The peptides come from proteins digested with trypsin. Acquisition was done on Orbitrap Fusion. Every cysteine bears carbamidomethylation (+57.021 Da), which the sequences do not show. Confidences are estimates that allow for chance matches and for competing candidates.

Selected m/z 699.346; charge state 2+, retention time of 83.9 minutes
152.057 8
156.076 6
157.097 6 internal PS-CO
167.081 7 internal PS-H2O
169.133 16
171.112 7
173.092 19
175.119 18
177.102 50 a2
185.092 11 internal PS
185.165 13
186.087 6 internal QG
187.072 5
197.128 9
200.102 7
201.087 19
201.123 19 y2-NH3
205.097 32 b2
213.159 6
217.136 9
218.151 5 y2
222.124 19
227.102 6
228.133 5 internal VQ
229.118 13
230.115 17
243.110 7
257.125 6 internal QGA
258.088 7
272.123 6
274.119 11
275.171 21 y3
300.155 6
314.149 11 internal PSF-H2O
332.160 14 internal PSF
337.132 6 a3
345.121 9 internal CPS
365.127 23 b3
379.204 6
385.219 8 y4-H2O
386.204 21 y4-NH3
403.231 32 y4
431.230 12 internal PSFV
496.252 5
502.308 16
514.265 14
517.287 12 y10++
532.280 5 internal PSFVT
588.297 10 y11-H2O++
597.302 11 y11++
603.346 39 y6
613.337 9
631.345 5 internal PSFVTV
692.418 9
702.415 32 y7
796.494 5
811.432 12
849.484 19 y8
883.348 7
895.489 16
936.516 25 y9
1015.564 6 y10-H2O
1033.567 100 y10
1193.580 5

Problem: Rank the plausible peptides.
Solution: GFCPSFVTVQGAK - 99%

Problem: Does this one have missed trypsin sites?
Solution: Count: 0.

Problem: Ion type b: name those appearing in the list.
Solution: b2 and b3.

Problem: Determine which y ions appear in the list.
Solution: y2, y3, y4, y6, y7, y8, y9, y10 and y11.